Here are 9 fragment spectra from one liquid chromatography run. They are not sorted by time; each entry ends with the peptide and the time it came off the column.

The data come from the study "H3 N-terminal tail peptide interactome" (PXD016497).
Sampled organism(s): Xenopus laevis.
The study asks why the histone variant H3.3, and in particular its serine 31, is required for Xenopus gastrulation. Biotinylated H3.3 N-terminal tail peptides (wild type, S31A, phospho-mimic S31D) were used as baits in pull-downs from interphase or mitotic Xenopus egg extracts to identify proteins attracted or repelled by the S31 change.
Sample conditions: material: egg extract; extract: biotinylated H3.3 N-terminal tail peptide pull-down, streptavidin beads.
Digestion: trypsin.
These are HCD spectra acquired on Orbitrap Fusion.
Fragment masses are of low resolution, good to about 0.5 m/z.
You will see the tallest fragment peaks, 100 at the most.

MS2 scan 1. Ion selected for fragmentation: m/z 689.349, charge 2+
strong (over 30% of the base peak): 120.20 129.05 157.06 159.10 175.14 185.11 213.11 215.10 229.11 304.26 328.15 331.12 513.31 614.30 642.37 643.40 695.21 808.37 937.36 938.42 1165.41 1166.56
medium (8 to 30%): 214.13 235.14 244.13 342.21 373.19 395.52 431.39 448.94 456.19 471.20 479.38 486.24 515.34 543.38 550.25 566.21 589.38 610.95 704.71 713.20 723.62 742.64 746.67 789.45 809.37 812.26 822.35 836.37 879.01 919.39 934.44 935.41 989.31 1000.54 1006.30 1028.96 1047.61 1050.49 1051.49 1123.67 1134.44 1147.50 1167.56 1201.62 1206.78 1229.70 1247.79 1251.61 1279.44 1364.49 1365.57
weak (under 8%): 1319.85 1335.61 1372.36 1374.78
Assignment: VLDLELEFDER
How sure: 99%
Identified fragments: 120.20 = immonium F | 157.06 = y1-H2O | 175.14 = y1 | 185.11 = a2 | 213.11 = b2 | 304.26 = y2 | 328.15 = b3 | 566.21 = y4 | 695.21 = y5 | 808.37 = y6 | 809.37 = y6+i | 812.26 = b7 | 919.39 = y7-H2O | 937.36 = y7 | 1050.49 = y8 | 1051.49 = y8+i | 1147.50 = y9-H2O | 1165.41 = y9 | 1166.56 = y9+i
Retention time: 79.8 min

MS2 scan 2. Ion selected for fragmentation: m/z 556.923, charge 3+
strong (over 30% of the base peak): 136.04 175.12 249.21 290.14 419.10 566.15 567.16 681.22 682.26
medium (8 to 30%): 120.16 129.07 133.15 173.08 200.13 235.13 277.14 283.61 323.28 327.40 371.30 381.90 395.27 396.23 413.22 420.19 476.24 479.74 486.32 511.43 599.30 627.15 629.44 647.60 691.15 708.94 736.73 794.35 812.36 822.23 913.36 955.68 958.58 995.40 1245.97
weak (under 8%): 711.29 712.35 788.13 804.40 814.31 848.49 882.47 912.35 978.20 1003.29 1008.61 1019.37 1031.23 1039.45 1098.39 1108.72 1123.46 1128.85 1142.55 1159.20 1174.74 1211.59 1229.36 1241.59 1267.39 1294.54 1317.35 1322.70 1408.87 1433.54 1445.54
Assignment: YLFSYSNIDFEDR
How sure: 99%
Identified fragments: 120.16 = immonium F | 136.04 = immonium Y | 175.12 = y1 | 249.21 = a2 | 277.14 = b2 | 283.61 = y4(2+) | 290.14 = y2 | 419.10 = y3 | 420.19 = y3+i | 566.15 = y4 | 681.22 = y5 | 682.26 = y5+i | 794.35 = y6 | 995.40 = y8
Retention time: 79.4 min

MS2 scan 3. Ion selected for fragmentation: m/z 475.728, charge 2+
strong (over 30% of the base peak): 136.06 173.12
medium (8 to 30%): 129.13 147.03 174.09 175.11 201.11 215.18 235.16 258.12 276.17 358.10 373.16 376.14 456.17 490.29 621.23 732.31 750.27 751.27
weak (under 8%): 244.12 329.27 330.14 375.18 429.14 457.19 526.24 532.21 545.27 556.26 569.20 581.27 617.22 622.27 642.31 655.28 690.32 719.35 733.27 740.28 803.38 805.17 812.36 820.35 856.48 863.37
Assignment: SLEMDVEK
How sure: 99%
Identified fragments: 129.13 = y1-H2O | 147.03 = y1 | 173.12 = a2 | 201.11 = b2 | 258.12 = y2-H2O | 276.17 = y2 | 330.14 = b3 | 358.10 = y3-NH3 | 375.18 = y3 | 376.14 = y6(2+) | 490.29 = y4 | 621.23 = y5 | 732.31 = y6-H2O | 750.27 = y6 | 751.27 = y6+i | 863.37 = y7
Retention time: 23.6 min

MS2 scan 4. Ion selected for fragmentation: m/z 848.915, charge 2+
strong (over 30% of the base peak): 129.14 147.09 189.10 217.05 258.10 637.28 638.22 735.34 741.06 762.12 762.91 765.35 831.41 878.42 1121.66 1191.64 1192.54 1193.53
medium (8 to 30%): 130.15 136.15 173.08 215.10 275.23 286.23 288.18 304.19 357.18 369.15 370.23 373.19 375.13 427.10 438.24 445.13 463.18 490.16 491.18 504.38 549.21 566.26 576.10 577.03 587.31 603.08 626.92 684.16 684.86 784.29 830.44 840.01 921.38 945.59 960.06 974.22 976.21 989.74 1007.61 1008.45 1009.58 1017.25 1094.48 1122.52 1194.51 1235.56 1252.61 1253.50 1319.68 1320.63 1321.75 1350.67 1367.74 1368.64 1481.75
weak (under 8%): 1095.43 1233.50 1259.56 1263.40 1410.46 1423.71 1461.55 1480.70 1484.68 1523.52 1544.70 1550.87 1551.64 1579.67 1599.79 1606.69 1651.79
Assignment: SEIDMNEIKAQYQK
How sure: 99%
Identified fragments: 129.14 = y1-H2O | 136.15 = immonium Y | 147.09 = y1 | 189.10 = a2 | 217.05 = b2 | 258.10 = y2-NH3 | 275.23 = y2 | 427.10 = b4-H2O | 438.24 = y3 | 445.13 = b4 | 504.38 = y8(2+) | 549.21 = y4-NH3 | 566.26 = y4 | 576.10 = b5 | 626.92 = y10(2+) | 637.28 = y5 | 741.06 = y12(2+) | 765.35 = y6 | 840.01 = parent-H2O(2+) | 878.42 = y7 | 1007.61 = y8 | 1008.45 = y8+i | 1121.66 = y9 | 1122.52 = y9+i | 1235.56 = y10-NH3 | 1252.61 = y10 | 1259.56 = b11 | 1350.67 = y11-NH3 | 1367.74 = y11 | 1480.70 = y12 | 1550.87 = b13
Retention time: 36.1 min

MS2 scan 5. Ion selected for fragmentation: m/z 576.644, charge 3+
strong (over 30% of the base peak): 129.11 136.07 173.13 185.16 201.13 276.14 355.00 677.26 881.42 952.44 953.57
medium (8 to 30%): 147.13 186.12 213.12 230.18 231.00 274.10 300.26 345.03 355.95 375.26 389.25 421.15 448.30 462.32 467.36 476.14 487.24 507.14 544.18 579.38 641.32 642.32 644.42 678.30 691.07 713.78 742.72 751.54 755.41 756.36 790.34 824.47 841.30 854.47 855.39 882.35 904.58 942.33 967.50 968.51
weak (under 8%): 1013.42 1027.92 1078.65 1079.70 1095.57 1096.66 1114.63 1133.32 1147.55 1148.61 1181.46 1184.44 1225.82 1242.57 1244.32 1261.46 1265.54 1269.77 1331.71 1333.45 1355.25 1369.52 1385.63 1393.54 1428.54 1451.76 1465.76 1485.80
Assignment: VLSGEFQIVNPHLM(ox)K
How sure: 99%
Identified fragments: 129.11 = y1-H2O | 147.13 = y1 | 185.16 = a2 | 213.12 = b2 | 276.14 = y2-H2O | 300.26 = b3 | 389.25 = y3-H2O | 487.24 = b9(2+) | 544.18 = y4 or b10(2+) | 641.32 = y5 | 642.32 = y5+i | 755.41 = y6 | 854.47 = y7 | 967.50 = y8 | 1078.65 = y9-NH3 | 1079.70 = y9-NH3+i | 1095.57 = y9 | 1242.57 = y10
Retention time: 50.7 min

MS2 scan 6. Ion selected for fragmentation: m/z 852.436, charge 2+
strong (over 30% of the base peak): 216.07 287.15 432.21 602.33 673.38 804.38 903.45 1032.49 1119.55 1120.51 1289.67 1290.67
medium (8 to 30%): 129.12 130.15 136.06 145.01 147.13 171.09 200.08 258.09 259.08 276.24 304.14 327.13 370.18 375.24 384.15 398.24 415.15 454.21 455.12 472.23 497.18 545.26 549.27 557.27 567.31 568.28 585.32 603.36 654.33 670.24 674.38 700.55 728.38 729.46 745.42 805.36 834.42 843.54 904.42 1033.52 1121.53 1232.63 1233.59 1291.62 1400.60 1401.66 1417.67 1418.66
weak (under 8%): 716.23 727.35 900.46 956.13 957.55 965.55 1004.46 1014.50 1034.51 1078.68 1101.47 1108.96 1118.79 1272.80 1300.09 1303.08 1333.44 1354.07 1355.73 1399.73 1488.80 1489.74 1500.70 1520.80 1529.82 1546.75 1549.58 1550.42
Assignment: SGAAQGLSEVMAGLGVEK
How sure: 99%
Identified fragments: 129.12 = y1-H2O | 145.01 = b2 | 147.13 = y1 | 216.07 = b3 | 258.09 = y2-H2O | 259.08 = a4 or y2-NH3 | 276.24 = y2 | 287.15 = b4 | 375.24 = y3 | 398.24 = b5-NH3 | 415.15 = b5 | 432.21 = y4 | 454.21 = b6-H2O | 455.12 = b6-NH3 | 472.23 = b6 | 545.26 = y5 | 557.27 = a7 | 567.31 = b7-H2O | 585.32 = b7 | 602.33 = y6 | 603.36 = y6+i | 654.33 = b8-H2O | 673.38 = y7 | 674.38 = y7+i | 804.38 = y8 | 805.36 = y8+i | 843.54 = parent-H2O(2+) | 900.46 = b10 | 903.45 = y9 | 904.42 = y9+i | 1032.49 = y10 | 1033.52 = y10+i | 1101.47 = y11-H2O | 1119.55 = y11 | 1120.51 = y11+i | 1232.63 = y12 | 1233.59 = y12+i | 1289.67 = y13 | 1290.67 = y13+i | 1399.73 = y14-H2O | 1400.60 = y14-NH3 or a16 | 1417.67 = y14 | 1418.66 = y14+i | 1488.80 = y15
Retention time: 76.4 min

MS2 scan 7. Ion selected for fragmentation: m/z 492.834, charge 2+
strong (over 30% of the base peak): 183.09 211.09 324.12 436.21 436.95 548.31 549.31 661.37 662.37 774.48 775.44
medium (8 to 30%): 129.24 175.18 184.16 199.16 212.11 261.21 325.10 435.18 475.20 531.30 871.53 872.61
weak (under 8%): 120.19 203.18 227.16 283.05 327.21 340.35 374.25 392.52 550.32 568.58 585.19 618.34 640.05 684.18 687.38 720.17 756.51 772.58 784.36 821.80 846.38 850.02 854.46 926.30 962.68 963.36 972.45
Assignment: IPLLILFR
How sure: 99%
Identified fragments: 175.18 = y1 | 183.09 = a2 | 211.09 = b2 | 324.12 = b3 | 435.18 = y3 | 436.21 = y7(2+) | 531.30 = y4-NH3 | 548.31 = y4 | 550.32 = b5 | 661.37 = y5 | 662.37 = y5+i | 756.51 = y6-H2O | 774.48 = y6 | 854.46 = y7-NH3 | 871.53 = y7
Retention time: 92.6 min

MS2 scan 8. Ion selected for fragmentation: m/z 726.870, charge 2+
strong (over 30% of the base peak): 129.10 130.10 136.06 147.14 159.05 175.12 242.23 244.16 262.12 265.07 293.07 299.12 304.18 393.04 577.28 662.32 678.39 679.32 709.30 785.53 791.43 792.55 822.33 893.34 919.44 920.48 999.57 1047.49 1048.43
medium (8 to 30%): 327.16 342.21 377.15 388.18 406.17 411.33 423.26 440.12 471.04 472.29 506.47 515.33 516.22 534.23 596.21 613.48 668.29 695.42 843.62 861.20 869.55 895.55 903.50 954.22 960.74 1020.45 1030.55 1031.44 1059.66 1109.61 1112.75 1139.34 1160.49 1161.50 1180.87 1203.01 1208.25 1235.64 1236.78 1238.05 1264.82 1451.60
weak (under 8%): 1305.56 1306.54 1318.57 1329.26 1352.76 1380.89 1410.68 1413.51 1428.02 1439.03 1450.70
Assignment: EYLQQITSIDSR
How sure: 99%
Identified fragments: 136.06 = immonium Y | 175.12 = y1 | 244.16 = y2-H2O | 262.12 = y2 | 265.07 = a2 | 293.07 = b2 | 377.15 = y3 | 388.18 = b3-H2O | 406.17 = b3 | 515.33 = y9-H2O(2+) | 534.23 = b4 | 577.28 = y5 | 662.32 = b5 | 678.39 = y6 | 679.32 = y6+i | 791.43 = y7 | 792.55 = y7+i | 919.44 = y8 | 920.48 = y8+i | 1030.55 = y9-NH3 | 1047.49 = y9 | 1048.43 = y9+i | 1160.49 = y10 | 1305.56 = y11-H2O | 1306.54 = y11-NH3
Retention time: 52.7 min

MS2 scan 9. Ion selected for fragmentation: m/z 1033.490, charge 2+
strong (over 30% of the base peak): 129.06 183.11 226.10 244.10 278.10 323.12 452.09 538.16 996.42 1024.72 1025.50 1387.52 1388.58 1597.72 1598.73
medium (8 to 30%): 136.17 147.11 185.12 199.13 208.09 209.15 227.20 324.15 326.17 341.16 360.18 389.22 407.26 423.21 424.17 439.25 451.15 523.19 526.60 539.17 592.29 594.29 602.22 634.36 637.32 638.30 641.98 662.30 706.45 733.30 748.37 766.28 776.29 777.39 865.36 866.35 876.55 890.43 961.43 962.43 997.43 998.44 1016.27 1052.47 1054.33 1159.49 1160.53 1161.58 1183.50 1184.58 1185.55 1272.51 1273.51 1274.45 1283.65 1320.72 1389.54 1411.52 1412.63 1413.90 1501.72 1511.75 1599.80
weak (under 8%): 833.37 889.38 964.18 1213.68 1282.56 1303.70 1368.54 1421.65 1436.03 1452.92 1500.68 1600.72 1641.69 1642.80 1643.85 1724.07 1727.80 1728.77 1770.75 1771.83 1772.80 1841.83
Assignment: QPNEPIDLYMVEVMEMK
How sure: 99%
Identified fragments: 129.06 = y1-H2O | 136.17 = immonium Y | 147.11 = y1 | 208.09 = b2-H2O | 226.10 = b2 | 278.10 = y2 | 323.12 = b3-NH3 | 407.26 = y3 | 451.15 = b4-H2O | 452.09 = b4-NH3 | 538.16 = y4 | 539.17 = y4+i | 637.32 = y5 | 662.30 = b6-NH3 | 748.37 = y6-H2O | 766.28 = y6 | 776.29 = b7-H2O | 865.36 = y7 | 866.35 = y7+i | 889.38 = b8-H2O | 890.43 = b8-NH3 | 996.42 = y8 | 997.43 = y8+i | 1024.72 = parent-H2O(2+) | 1052.47 = b9-H2O | 1159.49 = y9 | 1160.53 = y9+i | 1183.50 = b10-H2O | 1184.58 = b10-H2O+i | 1272.51 = y10 | 1273.51 = y10+i | 1282.56 = b11-H2O | 1387.52 = y11 | 1388.58 = y11+i | 1411.52 = b12-H2O | 1412.63 = b12-NH3 | 1511.75 = b13-NH3 | 1597.72 = y13 | 1598.73 = y13+i | 1641.69 = b14-H2O | 1770.75 = b15-H2O | 1771.83 = b15-NH3 | 1772.80 = b15-NH3+i
Retention time: 101.4 min